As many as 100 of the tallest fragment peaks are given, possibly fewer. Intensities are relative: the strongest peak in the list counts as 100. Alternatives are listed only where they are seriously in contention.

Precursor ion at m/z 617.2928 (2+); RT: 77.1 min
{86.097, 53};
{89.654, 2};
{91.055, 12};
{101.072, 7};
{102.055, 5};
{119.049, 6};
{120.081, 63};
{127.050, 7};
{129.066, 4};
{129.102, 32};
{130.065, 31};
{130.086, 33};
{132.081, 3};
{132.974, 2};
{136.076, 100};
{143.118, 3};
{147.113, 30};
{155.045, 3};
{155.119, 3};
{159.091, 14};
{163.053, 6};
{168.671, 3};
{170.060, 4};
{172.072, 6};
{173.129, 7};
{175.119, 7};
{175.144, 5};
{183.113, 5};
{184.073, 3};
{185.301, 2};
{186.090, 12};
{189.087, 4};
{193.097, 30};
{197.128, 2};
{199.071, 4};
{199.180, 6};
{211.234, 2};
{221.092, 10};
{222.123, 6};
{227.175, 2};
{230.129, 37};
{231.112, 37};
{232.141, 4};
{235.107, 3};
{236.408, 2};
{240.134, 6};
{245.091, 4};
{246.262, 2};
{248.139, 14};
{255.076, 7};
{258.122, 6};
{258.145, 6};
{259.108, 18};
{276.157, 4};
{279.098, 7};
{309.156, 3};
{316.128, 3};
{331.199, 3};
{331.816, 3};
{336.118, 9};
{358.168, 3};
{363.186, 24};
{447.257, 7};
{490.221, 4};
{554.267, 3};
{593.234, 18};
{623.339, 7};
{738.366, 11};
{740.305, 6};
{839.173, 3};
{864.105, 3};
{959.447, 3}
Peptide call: QFGYDFLSEK (confidence 99%)
Elemental formula: C58H80N12O18
Calculated monoisotopic mass: 1232.5714 Da
Explained intensity: 61%
Bonds covered: 5 of 9
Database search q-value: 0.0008
Protein: Uncharacterized protein (BG04_3481, A0A0B6AK61)
Location: 21-30
Organism: Priestia megaterium
Measured neutral mass: 1232.571 Da
Fragment ions: immonium L/I = 86.097, a1 = 101.072, immonium E = 102.055, immonium F = 120.081, y1-H2O = 129.102, y1-NH3 = 130.086, immonium Y = 136.076, y1 = 147.113, internal-GY-CO = 193.097, internal-GY = 221.092, a2 = 248.139, b2-H2O = 258.122, y2-H2O = 258.145, b2-NH3 = 259.108, y2 = 276.157, internal-YD = 279.098, b3-NH3 = 316.128, internal-GYD = 336.118, y3 = 363.186, b5-H2O = 593.234, y5 = 623.339, y6 = 738.366, b6-H2O = 740.305

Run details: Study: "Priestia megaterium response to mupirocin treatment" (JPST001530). This sample is of Priestia megaterium NBRC 15308 = ATCC 14581 origin. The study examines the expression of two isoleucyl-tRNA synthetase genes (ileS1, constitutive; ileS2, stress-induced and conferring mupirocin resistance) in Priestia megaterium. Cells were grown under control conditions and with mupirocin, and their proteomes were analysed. The protease used was trypsin. The spectra were recorded on Q Exactive.